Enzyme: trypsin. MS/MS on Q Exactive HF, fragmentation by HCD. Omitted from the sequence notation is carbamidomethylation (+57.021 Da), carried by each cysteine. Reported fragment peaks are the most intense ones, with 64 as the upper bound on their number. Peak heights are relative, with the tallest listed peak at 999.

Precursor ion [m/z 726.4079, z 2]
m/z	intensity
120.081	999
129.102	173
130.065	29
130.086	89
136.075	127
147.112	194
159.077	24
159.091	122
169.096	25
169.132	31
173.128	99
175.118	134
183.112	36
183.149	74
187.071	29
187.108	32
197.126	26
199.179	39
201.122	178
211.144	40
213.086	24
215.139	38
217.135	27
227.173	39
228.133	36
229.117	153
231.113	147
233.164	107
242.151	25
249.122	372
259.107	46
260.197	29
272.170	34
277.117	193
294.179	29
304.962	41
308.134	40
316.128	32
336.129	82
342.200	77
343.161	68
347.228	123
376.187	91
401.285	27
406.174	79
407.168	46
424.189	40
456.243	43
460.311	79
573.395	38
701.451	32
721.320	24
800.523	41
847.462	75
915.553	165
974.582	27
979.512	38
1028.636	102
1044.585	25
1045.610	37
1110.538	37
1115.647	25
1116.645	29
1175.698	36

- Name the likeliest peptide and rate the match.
  1) EFFLDVQILSLK, probability 0.99

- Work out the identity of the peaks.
  120.081 (imm. F); 129.102 (y1-H2O); 130.086 (y1-NH3); 147.112 (y1); 173.128 (internal LS-CO); 183.112 (internal LS-H2O); 199.179 (internal IL-CO); 201.122 (internal LS); 227.173 (internal IL); 228.133 (internal VQ); 229.117 (internal LD); 242.151 (internal QI); 249.122 (a2); 259.107 (b2-H2O); 260.197 (y2); 277.117 (b2); 343.161 (internal DVQ); 347.228 (y3); 376.187 (internal FLD); 406.174 (b3-H2O); 424.189 (b3); 456.243 (internal LDVQ); 460.311 (y4); 573.395 (y5); 701.451 (y6); 800.523 (y7); 915.553 (y8); 1028.636 (y9); 1175.698 (y10)

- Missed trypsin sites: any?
  None.

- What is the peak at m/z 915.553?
  mz=915.553; ion=y8; description=the last 8 residues (DVQILSLK), charge 1+

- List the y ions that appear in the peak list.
  y1, y2, y3, y4, y5, y6, y7, y8, y9 and y10.

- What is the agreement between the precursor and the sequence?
  The error is -4.1 ppm, given a calculated m/z of 726.4109.